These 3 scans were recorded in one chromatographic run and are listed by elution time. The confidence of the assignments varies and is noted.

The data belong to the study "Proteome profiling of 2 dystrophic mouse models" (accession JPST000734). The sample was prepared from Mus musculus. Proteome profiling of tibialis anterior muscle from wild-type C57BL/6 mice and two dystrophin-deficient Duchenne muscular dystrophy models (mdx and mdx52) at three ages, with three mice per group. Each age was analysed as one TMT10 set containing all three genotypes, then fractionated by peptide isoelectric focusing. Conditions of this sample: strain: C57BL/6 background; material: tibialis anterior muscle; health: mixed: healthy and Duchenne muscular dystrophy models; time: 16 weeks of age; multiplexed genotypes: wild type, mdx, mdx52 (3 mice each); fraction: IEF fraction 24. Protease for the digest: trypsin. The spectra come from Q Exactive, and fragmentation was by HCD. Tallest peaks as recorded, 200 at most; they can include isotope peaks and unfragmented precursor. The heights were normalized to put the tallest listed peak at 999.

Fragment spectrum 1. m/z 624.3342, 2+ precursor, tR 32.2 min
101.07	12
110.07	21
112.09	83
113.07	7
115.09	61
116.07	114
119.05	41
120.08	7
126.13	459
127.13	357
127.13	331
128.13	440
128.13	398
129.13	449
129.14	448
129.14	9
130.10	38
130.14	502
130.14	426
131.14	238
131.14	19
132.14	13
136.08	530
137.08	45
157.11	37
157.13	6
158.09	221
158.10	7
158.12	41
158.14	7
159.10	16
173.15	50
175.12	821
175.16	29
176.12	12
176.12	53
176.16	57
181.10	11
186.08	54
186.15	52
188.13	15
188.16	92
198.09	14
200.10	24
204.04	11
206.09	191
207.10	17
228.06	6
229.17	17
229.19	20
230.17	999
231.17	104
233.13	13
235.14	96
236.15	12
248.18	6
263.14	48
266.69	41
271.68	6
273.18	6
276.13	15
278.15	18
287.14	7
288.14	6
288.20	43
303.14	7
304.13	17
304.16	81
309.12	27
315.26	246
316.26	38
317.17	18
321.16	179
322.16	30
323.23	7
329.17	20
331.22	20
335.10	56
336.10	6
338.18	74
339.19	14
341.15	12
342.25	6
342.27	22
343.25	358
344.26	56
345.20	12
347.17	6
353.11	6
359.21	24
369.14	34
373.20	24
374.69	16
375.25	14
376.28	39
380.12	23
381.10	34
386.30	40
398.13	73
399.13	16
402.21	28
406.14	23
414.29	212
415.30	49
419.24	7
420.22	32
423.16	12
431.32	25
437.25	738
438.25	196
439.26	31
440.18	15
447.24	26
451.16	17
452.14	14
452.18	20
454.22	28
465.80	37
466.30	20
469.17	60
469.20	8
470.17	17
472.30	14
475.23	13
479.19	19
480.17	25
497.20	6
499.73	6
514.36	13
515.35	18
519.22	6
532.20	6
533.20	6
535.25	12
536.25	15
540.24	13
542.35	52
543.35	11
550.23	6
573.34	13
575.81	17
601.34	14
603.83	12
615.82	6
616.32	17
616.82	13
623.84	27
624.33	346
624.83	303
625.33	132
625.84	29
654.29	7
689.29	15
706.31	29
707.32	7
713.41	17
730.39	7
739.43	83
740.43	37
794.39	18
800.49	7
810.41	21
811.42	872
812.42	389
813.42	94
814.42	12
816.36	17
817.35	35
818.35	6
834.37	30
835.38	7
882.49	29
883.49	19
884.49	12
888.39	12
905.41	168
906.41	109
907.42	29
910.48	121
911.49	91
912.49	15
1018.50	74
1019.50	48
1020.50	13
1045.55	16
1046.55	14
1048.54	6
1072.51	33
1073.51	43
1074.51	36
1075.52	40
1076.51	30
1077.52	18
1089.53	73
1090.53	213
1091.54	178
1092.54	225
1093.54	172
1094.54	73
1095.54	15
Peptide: (tmt)-LAQD(-h2o)GDVYR
Probability: 0.45
Other possibilities: (tmt)-LAQDGD(-h2o)VYR - 0.45
Protein's organism: Mus musculus
What each peak is, taking the likeliest candidate:
101.07 → immonium Q
112.09 → immonium R-NH3
126.13 → tag reporter
127.13 → tag reporter
127.13 → tag reporter
128.13 → tag reporter
128.13 → tag reporter
129.13 → tag reporter
129.14 → tag reporter
129.14 → tag reporter
130.14 → tag reporter
130.14 → tag reporter
131.14 → tag reporter
131.14 → tag reporter
132.14 → tag reporter M+1
136.08 → immonium Y
137.08 → immonium Y M+1
157.11 → y1-H2O
158.09 → y1-NH3
175.12 → y1
176.12 → y1 M+1
200.10 → AQ internal
230.17 → cleaved tag
231.17 → cleaved tag M+1
235.14 → VY-CO internal
236.15 → VY-CO internal M+1
263.14 → VY internal
315.26 → a1
316.26 → a1 M+1
321.16 → y2-NH3
322.16 → y2-NH3 M+1
338.18 → y2
339.19 → y2 M+1
343.25 → b1
344.26 → b1 M+1
369.14 → D(-h2o)GDV internal
386.30 → a2
398.13 → QD(-h2o)GD internal
399.13 → QD(-h2o)GD internal M+1
414.29 → b2
415.30 → b2 M+1
419.24 → y3-H2O
420.22 → y3-NH3
437.25 → y3
438.25 → y3 M+1
439.26 → y3 M+2
514.36 → a3
535.25 → y4-NH3
542.35 → b3
543.35 → b3 M+1
615.82 → parent-NH3 2+
624.33 → parent 2+
624.83 → parent 2+ M+1
625.33 → parent 2+ M+2
625.84 → parent 2+ M+3
689.29 → y6-NH3
706.31 → y6
707.32 → y6 M+1
794.39 → b6-NH3
811.42 → b6
812.42 → b6 M+1
813.42 → b6 M+2
814.42 → b6 M+3
816.36 → y7-H2O
817.35 → y7-NH3
818.35 → y7-NH3 M+1
834.37 → y7
835.38 → y7 M+1
882.49 → a7
883.49 → a7 M+1
884.49 → a7 M+2
888.39 → y8-NH3
905.41 → y8
906.41 → y8 M+1
907.42 → y8 M+2
910.48 → b7
911.49 → b7 M+1
912.49 → b7 M+2

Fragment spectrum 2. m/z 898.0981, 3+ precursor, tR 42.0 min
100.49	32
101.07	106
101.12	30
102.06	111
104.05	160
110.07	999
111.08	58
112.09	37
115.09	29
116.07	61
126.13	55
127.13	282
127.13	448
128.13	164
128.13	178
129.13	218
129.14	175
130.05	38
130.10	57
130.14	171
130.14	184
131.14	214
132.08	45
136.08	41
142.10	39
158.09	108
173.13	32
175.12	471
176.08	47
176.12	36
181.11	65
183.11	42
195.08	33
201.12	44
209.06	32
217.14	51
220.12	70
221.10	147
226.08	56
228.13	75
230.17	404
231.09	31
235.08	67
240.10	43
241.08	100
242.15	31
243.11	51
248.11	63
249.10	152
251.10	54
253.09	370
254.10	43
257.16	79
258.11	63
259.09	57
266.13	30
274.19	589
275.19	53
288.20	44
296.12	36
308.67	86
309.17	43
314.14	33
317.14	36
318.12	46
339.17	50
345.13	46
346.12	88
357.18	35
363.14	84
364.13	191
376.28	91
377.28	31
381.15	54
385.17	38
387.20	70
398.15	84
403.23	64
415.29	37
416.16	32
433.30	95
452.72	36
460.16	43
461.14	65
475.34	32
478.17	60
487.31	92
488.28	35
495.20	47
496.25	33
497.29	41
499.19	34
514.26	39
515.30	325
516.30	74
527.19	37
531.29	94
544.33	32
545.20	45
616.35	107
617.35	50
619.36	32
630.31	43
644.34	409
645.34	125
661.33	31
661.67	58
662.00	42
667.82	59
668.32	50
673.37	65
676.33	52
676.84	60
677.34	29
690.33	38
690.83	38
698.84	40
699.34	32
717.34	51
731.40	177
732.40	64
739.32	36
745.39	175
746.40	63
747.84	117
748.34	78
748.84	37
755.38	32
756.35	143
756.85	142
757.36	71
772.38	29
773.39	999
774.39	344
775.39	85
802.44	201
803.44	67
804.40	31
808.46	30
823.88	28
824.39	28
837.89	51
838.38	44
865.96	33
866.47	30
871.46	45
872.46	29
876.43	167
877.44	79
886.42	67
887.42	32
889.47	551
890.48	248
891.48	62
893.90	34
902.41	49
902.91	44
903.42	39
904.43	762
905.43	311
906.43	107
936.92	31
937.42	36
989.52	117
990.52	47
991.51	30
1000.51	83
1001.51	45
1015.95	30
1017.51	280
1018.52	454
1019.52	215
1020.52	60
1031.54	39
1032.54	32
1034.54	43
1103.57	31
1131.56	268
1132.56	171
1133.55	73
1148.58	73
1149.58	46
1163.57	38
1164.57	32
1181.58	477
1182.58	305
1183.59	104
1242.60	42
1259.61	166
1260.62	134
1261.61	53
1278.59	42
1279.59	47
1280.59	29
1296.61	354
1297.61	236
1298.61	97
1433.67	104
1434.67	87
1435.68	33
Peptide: (tmt)-GK(succ)EEMLNQHDYESASLQEVR
Probability: 0.90
Other possibilities: n/a
PTMs: a TMT 6/10/11-plex tag on the N-terminus and succinylation on K2; Error: +2.8 ppm; Explained intensity: 83%; Protein's organism: Mus musculus
What each peak is:
101.07 → immonium Q
102.06 → immonium E
104.05 → immonium M
110.07 → immonium H
111.08 → immonium H M+1
112.09 → immonium R-NH3
126.13 → tag reporter
127.13 → tag reporter
127.13 → tag reporter
128.13 → tag reporter
128.13 → tag reporter
129.13 → tag reporter
129.14 → tag reporter
130.14 → tag reporter
130.14 → tag reporter
131.14 → tag reporter
136.08 → immonium Y
158.09 → y1-NH3
173.13 → SL-CO internal
175.12 → y1
176.12 → y1 M+1
183.11 → SL-H2O internal
201.12 → SL internal
228.13 → LN internal
230.17 → cleaved tag
240.10 → QE-H2O internal
241.08 → EE-H2O internal
242.15 → LQ internal
243.11 → NQ internal
253.09 → HD internal
254.10 → HD internal M+1
257.16 → y2-NH3
258.11 → QE internal
259.09 → EE internal
266.13 → QH internal
274.19 → y2
275.19 → y2 M+1
339.17 → QEV-H2O internal
357.18 → QEV internal
381.15 → QHD internal
387.20 → b4 2+
403.23 → y3
416.16 → HDY internal
452.72 → b5 2+
487.31 → a2
495.20 → NQHD internal
497.29 → b2-H2O
514.26 → y4-NH3
515.30 → b2
516.30 → b2 M+1
531.29 → y4
545.20 → HDYE internal
616.35 → a3
617.35 → a3 M+1
630.31 → b8 2+
644.34 → b3
645.34 → b3 M+1
690.33 → b9-NH3 2+
698.84 → b9 2+
699.34 → b9 2+ M+1
717.34 → y12 2+
731.40 → y6
732.40 → y6 M+1
745.39 → a4
746.40 → a4 M+1
747.84 → b10-NH3 2+
748.34 → b10-NH3 2+ M+1
748.84 → b10-NH3 2+ M+2
755.38 → b4-H2O
756.35 → b10 2+
756.85 → b10 2+ M+1
757.36 → b10 2+ M+2
773.39 → b4
774.39 → b4 M+1
775.39 → b4 M+2
802.44 → y7
803.44 → y7 M+1
837.89 → b11 2+
838.38 → b11 2+ M+1
871.46 → y8-H2O
876.43 → a5
877.44 → a5 M+1
886.42 → b5-H2O
887.42 → b5-H2O M+1
889.47 → y8
890.48 → y8 M+1
891.48 → y8 M+2
893.90 → b12-NH3 2+
902.41 → b12 2+
902.91 → b12 2+ M+1
903.42 → b12 2+ M+2
904.43 → b5
905.43 → b5 M+1
906.43 → b5 M+2
936.92 → b13-H2O 2+
937.42 → b13-H2O 2+ M+1
989.52 → a6
990.52 → a6 M+1
1000.51 → y9-H2O
1001.51 → y9-H2O M+1
1015.95 → b15-H2O 2+
1017.51 → b6
1018.52 → y9
1019.52 → y9 M+1
1020.52 → y9 M+2
1103.57 → a7
1131.56 → b7
1132.56 → b7 M+1
1133.55 → b7 M+2
1163.57 → y10-H2O
1164.57 → y10-H2O M+1
1181.58 → y10
1182.58 → y10 M+1
1183.59 → y10 M+2
1242.60 → b8-NH3
1259.61 → b8
1260.62 → b8 M+1
1261.61 → b8 M+2
1278.59 → y11-H2O
1279.59 → y11-NH3
1280.59 → y11-NH3 M+1
1296.61 → y11
1297.61 → y11 M+1
1298.61 → y11 M+2
1433.67 → y12
1434.67 → y12 M+1
1435.68 → y12 M+2

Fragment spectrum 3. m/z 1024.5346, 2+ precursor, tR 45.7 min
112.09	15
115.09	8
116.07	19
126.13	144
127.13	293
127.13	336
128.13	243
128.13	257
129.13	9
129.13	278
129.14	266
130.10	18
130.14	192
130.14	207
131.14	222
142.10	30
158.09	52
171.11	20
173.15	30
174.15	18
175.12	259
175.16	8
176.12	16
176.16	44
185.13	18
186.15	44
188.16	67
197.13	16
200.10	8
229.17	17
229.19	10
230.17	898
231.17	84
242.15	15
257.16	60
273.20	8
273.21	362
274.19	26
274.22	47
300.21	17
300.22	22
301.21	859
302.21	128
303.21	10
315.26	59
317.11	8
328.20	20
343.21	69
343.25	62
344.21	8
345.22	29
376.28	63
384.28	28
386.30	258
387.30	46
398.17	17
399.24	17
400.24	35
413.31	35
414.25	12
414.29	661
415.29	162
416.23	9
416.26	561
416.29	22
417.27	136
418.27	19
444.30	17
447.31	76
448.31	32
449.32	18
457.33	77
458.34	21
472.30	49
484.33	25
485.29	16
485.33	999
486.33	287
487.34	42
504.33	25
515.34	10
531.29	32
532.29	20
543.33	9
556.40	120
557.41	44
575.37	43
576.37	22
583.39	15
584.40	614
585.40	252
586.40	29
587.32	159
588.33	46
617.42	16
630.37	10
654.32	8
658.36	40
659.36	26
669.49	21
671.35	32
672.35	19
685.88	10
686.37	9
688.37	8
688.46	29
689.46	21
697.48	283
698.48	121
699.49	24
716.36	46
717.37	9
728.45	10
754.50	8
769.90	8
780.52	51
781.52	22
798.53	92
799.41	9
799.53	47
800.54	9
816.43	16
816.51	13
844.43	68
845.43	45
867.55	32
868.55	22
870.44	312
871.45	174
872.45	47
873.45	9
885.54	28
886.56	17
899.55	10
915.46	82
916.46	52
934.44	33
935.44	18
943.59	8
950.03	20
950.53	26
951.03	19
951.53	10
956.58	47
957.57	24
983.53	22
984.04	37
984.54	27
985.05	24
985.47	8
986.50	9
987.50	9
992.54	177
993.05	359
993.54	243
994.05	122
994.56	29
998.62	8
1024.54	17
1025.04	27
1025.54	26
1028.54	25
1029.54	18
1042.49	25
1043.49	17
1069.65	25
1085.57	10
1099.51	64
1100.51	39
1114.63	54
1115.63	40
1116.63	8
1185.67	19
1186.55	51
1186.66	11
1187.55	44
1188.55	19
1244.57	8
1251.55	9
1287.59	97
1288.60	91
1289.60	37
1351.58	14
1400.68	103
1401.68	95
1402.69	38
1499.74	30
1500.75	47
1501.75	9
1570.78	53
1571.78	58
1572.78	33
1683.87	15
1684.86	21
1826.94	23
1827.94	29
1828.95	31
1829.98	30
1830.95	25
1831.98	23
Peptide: (tmt)-AIAVLTSGGDAQGM(ox)N(deam)AAVR
Probability: 0.99
Other possibilities: n/a
PTMs: a TMT 6/10/11-plex tag on the N-terminus, oxidation on M14 and deamidation on N15; Error: -1.2 ppm; Explained intensity: 84%; Protein's organism: Mus musculus
What each peak is:
112.09 → immonium R-NH3
126.13 → tag reporter
127.13 → tag reporter
127.13 → tag reporter
128.13 → tag reporter
128.13 → tag reporter
129.13 → tag reporter
129.13 → tag reporter
129.14 → tag reporter
130.14 → tag reporter
130.14 → tag reporter
131.14 → tag reporter
158.09 → y1-NH3
171.11 → AV internal
175.12 → y1
176.12 → y1 M+1
185.13 → IA internal
200.10 → AQ internal
230.17 → cleaved tag
231.17 → cleaved tag M+1
242.15 → AAV internal
257.16 → y2-NH3
273.21 → a1
274.19 → y2
274.22 → a1 M+1
301.21 → b1
302.21 → b1 M+1
303.21 → b1 M+2
317.11 → SGGD internal
328.20 → y3-NH3
345.22 → y3
386.30 → a2
387.30 → a2 M+1
399.24 → y4-NH3
414.29 → b2
415.29 → b2 M+1
416.26 → y4
417.27 → y4 M+1
418.27 → y4 M+2
457.33 → a3
458.34 → a3 M+1
485.33 → b3
486.33 → b3 M+1
487.34 → b3 M+2
531.29 → y5
532.29 → y5 M+1
556.40 → a4
557.41 → a4 M+1
584.40 → b4
585.40 → b4 M+1
586.40 → b4 M+2
669.49 → a5
671.35 → y7-CH4SO
672.35 → y7-CH4SO M+1
697.48 → b5
698.48 → b5 M+1
699.49 → b5 M+2
780.52 → b6-H2O
781.52 → b6-H2O M+1
798.53 → b6
799.41 → y8-CH4SO
799.53 → b6 M+1
800.54 → b6 M+2
867.55 → b7-H2O
868.55 → b7-H2O M+1
870.44 → y9-CH4SO
871.45 → y9-CH4SO M+1
872.45 → y9-CH4SO M+2
873.45 → y9-CH4SO M+3
934.44 → y9
935.44 → y9 M+1
985.47 → y10-CH4SO
992.54 → parent-CH4SO 2+
993.05 → parent-CH4SO 2+ M+1
993.54 → parent-CH4SO 2+ M+2
994.05 → parent-CH4SO 2+ M+3
1024.54 → parent 2+
1025.04 → parent 2+ M+1
1025.54 → parent 2+ M+2
1042.49 → y11-CH4SO
1043.49 → y11-CH4SO M+1
1099.51 → y12-CH4SO
1100.51 → y12-CH4SO M+1
1114.63 → b10
1115.63 → b10 M+1
1116.63 → b10 M+2
1185.67 → b11
1186.55 → y13-CH4SO
1186.66 → b11 M+1
1187.55 → y13-CH4SO M+1
1188.55 → y13-CH4SO M+2
1287.59 → y14-CH4SO
1288.60 → y14-CH4SO M+1
1289.60 → y14-CH4SO M+2
1351.58 → y14
1400.68 → y15-CH4SO
1401.68 → y15-CH4SO M+1
1402.69 → y15-CH4SO M+2
1499.74 → y16-CH4SO
1500.75 → b14-NH3
1501.75 → b14-NH3 M+1
1570.78 → y17-CH4SO
1571.78 → y17-CH4SO M+1
1572.78 → y17-CH4SO M+2
1683.87 → y18-CH4SO
1684.86 → y18-CH4SO M+1